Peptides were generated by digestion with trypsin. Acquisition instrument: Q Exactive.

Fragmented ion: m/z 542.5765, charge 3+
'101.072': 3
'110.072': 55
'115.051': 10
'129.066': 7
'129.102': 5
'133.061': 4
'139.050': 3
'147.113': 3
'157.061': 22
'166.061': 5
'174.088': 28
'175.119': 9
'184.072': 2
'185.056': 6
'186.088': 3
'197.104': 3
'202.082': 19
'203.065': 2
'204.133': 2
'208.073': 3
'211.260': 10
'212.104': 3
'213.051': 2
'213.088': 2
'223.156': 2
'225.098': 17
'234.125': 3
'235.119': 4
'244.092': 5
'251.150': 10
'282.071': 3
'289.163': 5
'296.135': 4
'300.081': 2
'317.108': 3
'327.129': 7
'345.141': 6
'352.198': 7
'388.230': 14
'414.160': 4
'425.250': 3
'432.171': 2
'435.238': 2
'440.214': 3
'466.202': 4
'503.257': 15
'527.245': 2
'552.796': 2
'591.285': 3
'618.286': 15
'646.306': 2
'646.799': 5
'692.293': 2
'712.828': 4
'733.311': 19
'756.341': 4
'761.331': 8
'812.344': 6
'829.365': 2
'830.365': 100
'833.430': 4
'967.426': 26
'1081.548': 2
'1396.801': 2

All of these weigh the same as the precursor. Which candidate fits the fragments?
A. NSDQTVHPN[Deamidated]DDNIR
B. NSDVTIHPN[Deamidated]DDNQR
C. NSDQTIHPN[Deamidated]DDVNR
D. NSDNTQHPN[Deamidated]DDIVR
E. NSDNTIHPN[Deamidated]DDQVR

Candidate C, NSDQTIHPN[Deamidated]DDVNR.

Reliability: near certain
Interpreted peaks: 101.072 [imm Q], 110.072 [imm H], 174.088 [a2], 175.119 [y1], 184.072 [b2-18], 185.056 [b2-17], 202.082 [b2], 203.065 [int. SD], 213.088 [int. PN[Deamidated]], 223.156 [int. IH-28], 235.119 [int. HP], 244.092 [int. DQ], 251.150 [int. IH], 289.163 [y2], 300.081 [b3-17], 317.108 [b3], 327.129 [int. DQT-18], 345.141 [int. DQT], 352.198 [int. TIH], 388.230 [y3], 432.171 [int. SDQT], 503.257 [y4], 591.285 [y10^2], 618.286 [y5], 646.306 [y11-18^2], 646.799 [y11-17^2], 712.828 [y12^2], 733.311 [y6], 756.341 [y13^2], 830.365 [y7], 967.426 [y8]